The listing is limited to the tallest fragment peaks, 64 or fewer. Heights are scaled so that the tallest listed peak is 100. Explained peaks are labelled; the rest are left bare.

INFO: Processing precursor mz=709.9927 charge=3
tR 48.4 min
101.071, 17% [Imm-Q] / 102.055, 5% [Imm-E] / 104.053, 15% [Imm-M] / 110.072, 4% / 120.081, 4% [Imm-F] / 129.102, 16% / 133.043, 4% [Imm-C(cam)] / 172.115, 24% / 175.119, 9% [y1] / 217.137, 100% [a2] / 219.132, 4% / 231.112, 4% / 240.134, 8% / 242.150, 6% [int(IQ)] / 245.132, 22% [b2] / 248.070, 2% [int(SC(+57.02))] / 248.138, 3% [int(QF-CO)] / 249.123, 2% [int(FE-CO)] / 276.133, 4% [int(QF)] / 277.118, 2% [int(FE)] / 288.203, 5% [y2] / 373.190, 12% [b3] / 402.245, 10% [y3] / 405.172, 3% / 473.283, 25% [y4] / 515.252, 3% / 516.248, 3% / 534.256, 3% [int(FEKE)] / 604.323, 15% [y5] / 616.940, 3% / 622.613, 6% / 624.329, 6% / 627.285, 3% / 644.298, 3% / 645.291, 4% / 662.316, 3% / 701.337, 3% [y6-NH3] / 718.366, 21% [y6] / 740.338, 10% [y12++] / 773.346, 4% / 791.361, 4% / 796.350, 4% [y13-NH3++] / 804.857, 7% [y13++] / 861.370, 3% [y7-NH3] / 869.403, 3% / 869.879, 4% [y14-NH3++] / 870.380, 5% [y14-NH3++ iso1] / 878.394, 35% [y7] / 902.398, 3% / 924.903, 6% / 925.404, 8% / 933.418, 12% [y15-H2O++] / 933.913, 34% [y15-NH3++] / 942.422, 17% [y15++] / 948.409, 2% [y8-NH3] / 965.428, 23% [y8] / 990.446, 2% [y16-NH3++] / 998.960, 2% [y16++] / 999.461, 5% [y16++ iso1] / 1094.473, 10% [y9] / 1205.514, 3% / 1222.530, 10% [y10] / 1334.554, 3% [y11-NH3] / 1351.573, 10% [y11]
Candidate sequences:
  MIQFEKEQESC(+57.02)NMANIR	99%
Mods: carbamidomethylation on C11; Error: +0.7 ppm; Share of listed intensity explained: 80%; Cleavages seen: 16 of 16; From protein: U3 small nucleolar RNA-associated protein 6 homolog (UTP6, Q9NYH9); Position in protein: 514-530; Precursor neutral mass: 2126.956 Da

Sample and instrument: The specimen is from Homo sapiens. Conditions of this sample: extract: whole proteome; method: triplex SILAC (light/medium/heavy), basic reversed-phase fractionation, Q Exactive; silac mix: light DMSO, medium lenalidomide 1 uM, heavy lenalidomide 10 uM; fraction: 02. Peptides were generated by digestion with trypsin. Fragmentation type: HCD.